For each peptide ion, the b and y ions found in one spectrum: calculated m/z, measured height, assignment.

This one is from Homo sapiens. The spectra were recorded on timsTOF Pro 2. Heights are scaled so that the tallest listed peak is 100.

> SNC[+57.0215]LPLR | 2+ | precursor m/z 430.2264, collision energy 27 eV
288.203 79 y2
362.113 61 b3
385.256 100 y3
498.340 64 y4
658.370 67 y5

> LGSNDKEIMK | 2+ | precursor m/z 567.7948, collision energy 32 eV
278.153 60 y2
372.188 85 b4
391.237 42 y3
487.215 100 b5
520.280 100 y4
615.310 19 b6
648.375 51 y5
744.352 89 b7
763.402 49 y6
964.477 74 y8
1021.498 40 y9

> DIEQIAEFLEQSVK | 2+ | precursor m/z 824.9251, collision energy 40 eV
358.161 33 b3
486.219 60 b4
590.314 100 y5
599.304 14 b5
703.398 66 y6
850.467 49 y7
979.509 30 y8
1050.547 34 y9

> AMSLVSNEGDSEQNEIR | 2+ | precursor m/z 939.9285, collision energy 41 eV
288.203 30 y2
290.117 56 b3
403.201 61 b4
417.246 42 y3
502.269 27 b5
531.289 67 y4
589.301 44 b6
659.347 70 y5
703.344 38 b7
832.387 11 b8
875.422 100 y7
990.449 49 y8
1047.470 50 y9
1091.467 23 b11
1176.513 28 y10
1220.510 57 b12
1290.556 14 y11
1348.568 11 b13
1377.588 97 y12
1476.656 27 y13

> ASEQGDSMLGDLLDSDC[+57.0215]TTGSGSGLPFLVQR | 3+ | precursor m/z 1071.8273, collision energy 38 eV
303.178 54 y2
380.229 22 y6²⁺
402.246 48 y3
416.178 20 b4
436.771 38 y7²⁺
473.199 39 b5
515.330 46 y4
580.825 47 y11²⁺
588.226 33 b6
609.336 24 y12²⁺
659.859 51 y13²⁺
662.398 9 y5
675.258 33 b7
710.383 25 y14²⁺
759.451 100 y6
806.299 18 b8
847.912 39 y16²⁺
891.428 45 y17²⁺
919.383 21 b9
929.557 10 y8
948.941 67 y18²⁺
976.404 9 b10
1005.483 40 y19²⁺
1016.589 30 y9
1062.026 23 y20²⁺
1073.610 19 y10
1091.431 24 b11
1160.642 21 y11
1204.515 11 b12
1204.592 20 y23²⁺
1217.664 9 y12
1317.599 47 b13
1318.711 25 y13
1399.652 65 y27²⁺
1432.626 19 b14
1634.685 45 b16

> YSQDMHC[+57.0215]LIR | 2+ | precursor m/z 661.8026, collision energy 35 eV
288.203 19 y2
401.287 86 y3
494.188 15 b4
561.318 51 y4
625.229 16 b5
698.377 100 y5
762.288 25 b6
829.417 29 y6
922.318 28 b7
944.444 39 y7
1035.402 15 b8
1072.503 7 y8
1148.486 39 b9
1159.535 27 y9

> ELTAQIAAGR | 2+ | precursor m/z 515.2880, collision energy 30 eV
232.140 66 y2
303.178 38 y3
344.182 34 b3
374.215 100 y4
415.219 51 b4
487.299 46 y5
615.357 98 y6
686.394 49 y7
787.442 55 y8
798.436 23 b8

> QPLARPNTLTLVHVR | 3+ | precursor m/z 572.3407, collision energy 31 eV
226.119 26 b2
411.246 25 y3
510.315 42 y4
566.341 55 b5
623.399 21 y5
663.394 9 b6
688.910 28 y12²⁺
724.446 100 y6
745.452 46 y13²⁺
938.578 49 y8

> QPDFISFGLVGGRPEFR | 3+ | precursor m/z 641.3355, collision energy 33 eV
322.187 54 y2
409.717 61 y7²⁺
515.793 47 y9²⁺
544.304 61 y10²⁺
548.283 44 y4
617.838 59 y11²⁺
661.354 100 y12²⁺
717.896 99 y13²⁺
761.405 13 y6
791.430 31 y14²⁺
818.427 27 y7
848.944 22 y15²⁺
1321.701 14 y12

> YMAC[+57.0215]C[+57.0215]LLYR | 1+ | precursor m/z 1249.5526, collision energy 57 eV
451.266 30 y3
526.179 19 b4
564.350 60 y4
686.209 58 b5
724.381 46 y5
1075.441 100 b8

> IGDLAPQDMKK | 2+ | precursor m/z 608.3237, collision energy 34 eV
286.140 56 b3
406.248 25 y3
470.261 46 b5
521.275 38 y4
746.387 100 y6
817.424 44 y7
930.508 25 y8
1045.535 34 y9
1102.556 12 y10

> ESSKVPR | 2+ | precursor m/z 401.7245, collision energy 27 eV
175.119 11 y1
304.114 6 b3
499.335 100 y4
586.367 38 y5
673.399 21 y6

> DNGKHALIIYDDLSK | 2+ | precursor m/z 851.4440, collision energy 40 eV
234.145 38 y2
347.229 79 y3
415.194 19 b4
462.256 24 y4
552.253 51 b5
577.283 10 y5
623.290 47 b6
736.374 46 b7
740.346 86 y6
849.458 18 b8
853.430 36 y7
962.542 32 b9
966.514 56 y8
1079.598 26 y9
1125.605 26 b10
1150.635 100 y10
1240.632 8 b11
1287.694 67 y11
1355.659 9 b12
1468.743 47 b13

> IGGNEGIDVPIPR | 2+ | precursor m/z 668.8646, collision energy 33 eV
228.134 40 b3
272.172 14 y2
342.177 14 b4
471.220 15 b5
482.309 100 y4
528.241 40 b6
581.377 52 y5
641.325 15 b7
696.404 56 y6
756.352 26 b8
809.488 15 y7
855.421 18 b9
866.509 32 y8
995.552 5 y9
1065.557 20 b11
1166.616 13 y11
1223.638 12 y12